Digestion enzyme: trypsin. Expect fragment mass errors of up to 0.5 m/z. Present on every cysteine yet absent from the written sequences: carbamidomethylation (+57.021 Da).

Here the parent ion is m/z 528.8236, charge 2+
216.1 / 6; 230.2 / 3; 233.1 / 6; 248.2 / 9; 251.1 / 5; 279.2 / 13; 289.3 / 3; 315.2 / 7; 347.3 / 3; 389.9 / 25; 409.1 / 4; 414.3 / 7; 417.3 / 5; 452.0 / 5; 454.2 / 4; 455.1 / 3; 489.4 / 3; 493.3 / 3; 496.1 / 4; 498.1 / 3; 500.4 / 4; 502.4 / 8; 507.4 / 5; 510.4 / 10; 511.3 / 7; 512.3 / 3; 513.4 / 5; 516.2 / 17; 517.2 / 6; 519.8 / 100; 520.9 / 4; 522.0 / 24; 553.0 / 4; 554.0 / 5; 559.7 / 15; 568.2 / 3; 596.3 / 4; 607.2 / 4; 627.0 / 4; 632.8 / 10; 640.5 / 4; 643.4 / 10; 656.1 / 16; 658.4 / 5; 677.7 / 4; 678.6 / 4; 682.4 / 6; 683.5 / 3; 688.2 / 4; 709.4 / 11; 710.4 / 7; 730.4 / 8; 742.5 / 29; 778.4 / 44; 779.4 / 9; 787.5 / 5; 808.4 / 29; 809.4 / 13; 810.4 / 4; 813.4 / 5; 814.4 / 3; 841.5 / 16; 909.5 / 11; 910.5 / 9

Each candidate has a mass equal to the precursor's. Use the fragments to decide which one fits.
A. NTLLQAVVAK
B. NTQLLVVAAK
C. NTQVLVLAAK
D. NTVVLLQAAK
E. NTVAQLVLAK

Answer: D

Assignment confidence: confident, 99%
Ion assignments:
mz,ion
216.1,b2
289.3,y3
315.2,b3
414.3,b4
417.3,y4
510.4,b5-NH3
513.4,y5-NH3
519.8,precursor-H2O 2+
640.5,b6
643.4,y6
742.5,y7
841.5,y8